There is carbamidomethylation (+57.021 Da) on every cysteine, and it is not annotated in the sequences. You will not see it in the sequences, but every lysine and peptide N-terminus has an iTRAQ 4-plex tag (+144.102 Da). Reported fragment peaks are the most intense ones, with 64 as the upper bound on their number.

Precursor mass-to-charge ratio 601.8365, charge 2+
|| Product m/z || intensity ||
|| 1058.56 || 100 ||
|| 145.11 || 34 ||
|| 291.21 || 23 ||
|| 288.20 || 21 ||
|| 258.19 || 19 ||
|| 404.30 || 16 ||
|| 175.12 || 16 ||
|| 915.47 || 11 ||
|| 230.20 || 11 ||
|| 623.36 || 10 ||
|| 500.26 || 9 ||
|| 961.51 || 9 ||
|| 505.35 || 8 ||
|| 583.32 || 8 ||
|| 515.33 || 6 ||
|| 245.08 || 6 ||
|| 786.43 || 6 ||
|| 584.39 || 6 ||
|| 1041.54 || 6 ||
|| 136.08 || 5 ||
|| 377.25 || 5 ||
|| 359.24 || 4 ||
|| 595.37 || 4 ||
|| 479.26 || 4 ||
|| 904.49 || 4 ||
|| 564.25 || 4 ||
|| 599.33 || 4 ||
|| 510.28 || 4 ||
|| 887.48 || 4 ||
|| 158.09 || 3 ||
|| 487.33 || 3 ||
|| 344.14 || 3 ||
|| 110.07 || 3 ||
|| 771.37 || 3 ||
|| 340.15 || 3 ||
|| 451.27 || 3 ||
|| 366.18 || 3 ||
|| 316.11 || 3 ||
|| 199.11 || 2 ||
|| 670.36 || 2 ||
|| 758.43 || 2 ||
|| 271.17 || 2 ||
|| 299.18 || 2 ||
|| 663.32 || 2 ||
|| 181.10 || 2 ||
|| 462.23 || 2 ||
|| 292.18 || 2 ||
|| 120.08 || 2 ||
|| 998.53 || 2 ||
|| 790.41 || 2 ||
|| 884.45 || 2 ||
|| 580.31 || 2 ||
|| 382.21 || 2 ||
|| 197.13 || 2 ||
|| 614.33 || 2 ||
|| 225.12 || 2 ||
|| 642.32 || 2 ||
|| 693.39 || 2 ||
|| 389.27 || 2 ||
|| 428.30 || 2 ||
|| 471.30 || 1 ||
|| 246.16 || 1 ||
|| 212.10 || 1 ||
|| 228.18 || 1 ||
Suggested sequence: PGPNIYELR [very strong, 99%]
Mods: only the fixed ones; Formula: C52[13C]3H87N14[15N]O15; Theoretical neutral mass: 1201.6577 Da; Precursor error: +0.6 ppm; Explained intensity: 33%; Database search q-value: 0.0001; Order not shown by the fragments: P3-N4
Interpreted peaks:
ion	m/z
y(1)	175.12
y(2)	288.20
y(4)	580.31
y(5)	693.39
y(7)	904.49
y(8)	961.51
b(2)	299.18
b(4)	510.28
b(5)	623.36
b(6)	786.43
b(7)	915.47
y(1)-NH3	158.09
y(2)-NH3	271.17
y(6)-NH3	790.41
a(5)	595.37
a(6)	758.43
a(7)	887.48
int. GPNI	382.21
imm(Y)	136.08
tag ion	145.11

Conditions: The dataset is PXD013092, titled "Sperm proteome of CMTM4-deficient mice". Source species: Mus musculus. Experimental condition: material: sperm; itraq mix: Cmtm4 knockout and wild type. Digested with trypsin. Instrument: Q Exactive.